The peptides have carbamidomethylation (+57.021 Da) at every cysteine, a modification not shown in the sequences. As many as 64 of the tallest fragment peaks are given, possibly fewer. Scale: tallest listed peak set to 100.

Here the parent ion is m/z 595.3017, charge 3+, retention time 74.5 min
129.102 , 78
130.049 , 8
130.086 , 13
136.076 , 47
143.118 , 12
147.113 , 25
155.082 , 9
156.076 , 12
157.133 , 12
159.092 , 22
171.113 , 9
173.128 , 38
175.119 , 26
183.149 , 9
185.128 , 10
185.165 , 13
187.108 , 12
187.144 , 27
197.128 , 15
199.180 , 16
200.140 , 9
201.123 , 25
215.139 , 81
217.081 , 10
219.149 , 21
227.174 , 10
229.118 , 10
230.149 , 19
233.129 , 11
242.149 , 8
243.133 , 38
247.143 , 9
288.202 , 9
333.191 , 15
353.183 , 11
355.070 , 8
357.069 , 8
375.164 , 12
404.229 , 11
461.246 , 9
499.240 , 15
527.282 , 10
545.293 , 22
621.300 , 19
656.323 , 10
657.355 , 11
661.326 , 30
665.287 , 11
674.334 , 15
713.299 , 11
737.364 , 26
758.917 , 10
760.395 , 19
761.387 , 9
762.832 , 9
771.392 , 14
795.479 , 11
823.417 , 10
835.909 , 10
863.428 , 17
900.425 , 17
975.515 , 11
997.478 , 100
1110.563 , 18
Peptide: IEDSTKIPYGFEAWK [0.99]
PTMs: none
Monoisotopic mass: 1782.8829 Da
Mass error: +0.2 ppm
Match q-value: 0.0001
Observed mass: 1782.883 Da
What each peak is:
129.102 , 78 "y1-H2O"
130.049 , 8 "unknown"
130.086 , 13 "y1-NH3"
136.076 , 47 "Imm-Y"
143.118 , 12 "unknown"
147.113 , 25 "y1"
155.082 , 9 "unknown"
156.076 , 12 "unknown"
157.133 , 12 "unknown"
159.092 , 22 "Imm-W"
171.113 , 9 "unknown"
173.128 , 38 "unknown"
175.119 , 26 "unknown"
183.149 , 9 "unknown"
185.128 , 10 "unknown"
185.165 , 13 "unknown"
187.108 , 12 "unknown"
187.144 , 27 "unknown"
197.128 , 15 "unknown"
199.180 , 16 "unknown"
200.140 , 9 "unknown"
201.123 , 25 "unknown"
215.139 , 81 "a2"
217.081 , 10 "unknown"
219.149 , 21 "unknown"
227.174 , 10 "unknown"
229.118 , 10 "unknown"
230.149 , 19 "internal TK"
233.129 , 11 "unknown"
242.149 , 8 "unknown"
243.133 , 38 "b2"
247.143 , 9 "unknown"
288.202 , 9 "unknown"
333.191 , 15 "y2"
353.183 , 11 "unknown"
355.070 , 8 "unknown"
357.069 , 8 "unknown"
375.164 , 12 "unknown"
404.229 , 11 "y3"
461.246 , 9 "unknown"
499.240 , 15 "y8²⁺"
527.282 , 10 "unknown"
545.293 , 22 "unknown"
621.300 , 19 "unknown"
656.323 , 10 "b6-H2O"
657.355 , 11 "unknown"
661.326 , 30 "unknown"
665.287 , 11 "unknown"
674.334 , 15 "b6"
713.299 , 11 "unknown"
737.364 , 26 "y6"
758.917 , 10 "unknown"
760.395 , 19 "unknown"
761.387 , 9 "unknown"
762.832 , 9 "unknown"
771.392 , 14 "y13²⁺"
795.479 , 11 "unknown"
823.417 , 10 "unknown"
835.909 , 10 "y14²⁺"
863.428 , 17 "unknown"
900.425 , 17 "y7"
975.515 , 11 "unknown"
997.478 , 100 "y8"
1110.563 , 18 "y9"

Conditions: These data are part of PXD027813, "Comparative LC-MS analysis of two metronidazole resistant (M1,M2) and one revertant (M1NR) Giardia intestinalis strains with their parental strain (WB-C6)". The sample was taken from Giardia lamblia ATCC 50803. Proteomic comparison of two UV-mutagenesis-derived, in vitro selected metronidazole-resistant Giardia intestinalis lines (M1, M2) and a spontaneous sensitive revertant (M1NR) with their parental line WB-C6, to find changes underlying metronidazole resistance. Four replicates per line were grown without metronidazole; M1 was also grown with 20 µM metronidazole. Conditions of this sample: material: trophozoite cells; medium: TYI-S-33; strain: WB-C6; genotype: parental, metronidazole sensitive. Protease for the digest: trypsin. MS2 spectra: HCD, acquired on Q Exactive Plus.